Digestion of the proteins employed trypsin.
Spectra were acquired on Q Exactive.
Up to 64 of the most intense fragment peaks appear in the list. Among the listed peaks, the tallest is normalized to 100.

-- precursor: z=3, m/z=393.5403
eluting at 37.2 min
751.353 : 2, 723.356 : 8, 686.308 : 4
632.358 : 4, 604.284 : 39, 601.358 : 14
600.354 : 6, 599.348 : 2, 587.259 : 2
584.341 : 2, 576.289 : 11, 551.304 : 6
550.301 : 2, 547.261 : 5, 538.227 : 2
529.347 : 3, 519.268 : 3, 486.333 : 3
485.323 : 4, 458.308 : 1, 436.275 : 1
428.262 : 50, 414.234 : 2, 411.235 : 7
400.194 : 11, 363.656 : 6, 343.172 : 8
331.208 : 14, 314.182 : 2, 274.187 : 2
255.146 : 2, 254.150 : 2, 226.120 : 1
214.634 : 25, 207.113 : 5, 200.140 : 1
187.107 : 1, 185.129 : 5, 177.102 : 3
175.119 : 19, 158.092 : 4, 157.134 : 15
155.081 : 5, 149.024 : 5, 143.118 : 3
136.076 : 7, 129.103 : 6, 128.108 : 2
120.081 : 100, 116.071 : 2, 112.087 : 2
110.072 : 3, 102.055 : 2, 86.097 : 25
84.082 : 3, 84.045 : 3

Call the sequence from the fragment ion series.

For precursor m/z 393.5403 and charge 3+: neutral mass 1177.599 Da.

y series read C-terminus first; origin at water plus a proton (19.018):
y1 175.119: +156.101 = R
y2 274.187: +99.068 = V
y3 331.208: +57.021 = G
y4 428.262: +97.054 = P
y6 632.358: +204.096 = tentatively F + G, order unknown
Remaining mass between the last y ion and MH+: 546.25 = unidentified residues

b series read N-terminus first; origin at a proton (1.007):
b 343.172: +342.165 = tentatively R + W, order unknown
b 400.194: +57.022 = G
b 547.261: +147.067 = F
b 604.284: +57.023 = G
b 751.353: +147.069 = F

So far the sequence reads (342.165 Da)GFGFPGVR, with masses in place of the unread parts.

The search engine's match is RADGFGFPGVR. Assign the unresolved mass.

- RAD: calculated 342.165, observed 342.165
Peptide mass: 1177.599 Da (calculated).

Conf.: 99%
Fragment annotation: 112.087: Imm-R-NH3, 120.081: Imm-F, 155.081: internal-PG, 158.092: y1-NH3, 175.119: y1, 214.634: y4²⁺, 254.150: internal-PGV, 274.187: y2, 314.182: y3-NH3, 331.208: y3, 343.172: b3, 400.194: b4, 411.235: y4-NH3, 428.262: y4, 519.268: a5, 547.261: b5, 576.289: a6, 587.259: b6-NH3, 604.284: b6, 632.358: y6, 723.356: a7, 751.353: b7